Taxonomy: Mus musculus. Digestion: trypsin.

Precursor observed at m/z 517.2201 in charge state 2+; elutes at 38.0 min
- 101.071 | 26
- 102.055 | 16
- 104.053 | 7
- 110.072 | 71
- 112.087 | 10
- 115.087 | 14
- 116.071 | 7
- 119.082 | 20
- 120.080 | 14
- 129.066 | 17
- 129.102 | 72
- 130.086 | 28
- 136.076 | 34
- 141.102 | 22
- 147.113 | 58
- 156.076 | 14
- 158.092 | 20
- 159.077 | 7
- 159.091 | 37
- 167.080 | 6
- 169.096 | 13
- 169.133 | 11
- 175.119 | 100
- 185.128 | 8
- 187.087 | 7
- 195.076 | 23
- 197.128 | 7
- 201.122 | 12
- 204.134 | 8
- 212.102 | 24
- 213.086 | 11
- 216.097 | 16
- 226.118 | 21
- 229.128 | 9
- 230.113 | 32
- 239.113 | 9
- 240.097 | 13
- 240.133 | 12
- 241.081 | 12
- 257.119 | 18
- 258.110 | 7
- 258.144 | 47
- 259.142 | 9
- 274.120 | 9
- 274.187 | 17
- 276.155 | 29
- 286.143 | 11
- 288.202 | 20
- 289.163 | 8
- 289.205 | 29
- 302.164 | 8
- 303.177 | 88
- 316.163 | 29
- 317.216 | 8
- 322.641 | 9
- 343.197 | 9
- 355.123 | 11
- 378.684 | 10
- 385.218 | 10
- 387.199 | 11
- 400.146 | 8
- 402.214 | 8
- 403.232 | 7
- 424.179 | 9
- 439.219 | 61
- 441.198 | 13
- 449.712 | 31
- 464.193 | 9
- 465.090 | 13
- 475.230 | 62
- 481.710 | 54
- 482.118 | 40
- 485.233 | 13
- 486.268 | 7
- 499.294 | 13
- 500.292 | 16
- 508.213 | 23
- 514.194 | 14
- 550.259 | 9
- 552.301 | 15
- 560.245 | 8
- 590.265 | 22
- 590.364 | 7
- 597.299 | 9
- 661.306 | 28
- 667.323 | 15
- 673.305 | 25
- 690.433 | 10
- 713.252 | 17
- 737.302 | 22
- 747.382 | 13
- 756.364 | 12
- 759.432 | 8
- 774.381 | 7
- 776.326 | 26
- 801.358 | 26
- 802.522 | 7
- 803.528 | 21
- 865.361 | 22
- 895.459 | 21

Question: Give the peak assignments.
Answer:
175.119 → y1
303.177 → y2
475.230 → y4
661.306 → y5
776.326 → y6
258.110 → b2
158.092 → y1-NH3
322.641 → y5-NH3(2+)
240.097 → b2-H2O
241.081 → b2-NH3
355.123 → b3-H2O
713.252 → b6-H2O
101.071 → a1
230.113 → a2
508.213 → parent-H2O(2+)
102.055 → Imm-E
112.087 → Imm-R-NH3
159.091 → Imm-W

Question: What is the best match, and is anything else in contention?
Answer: QEDWGDQR (very strong)

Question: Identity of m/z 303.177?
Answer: m/z 303.177: y2, the last 2 residues (QR), charge 1+.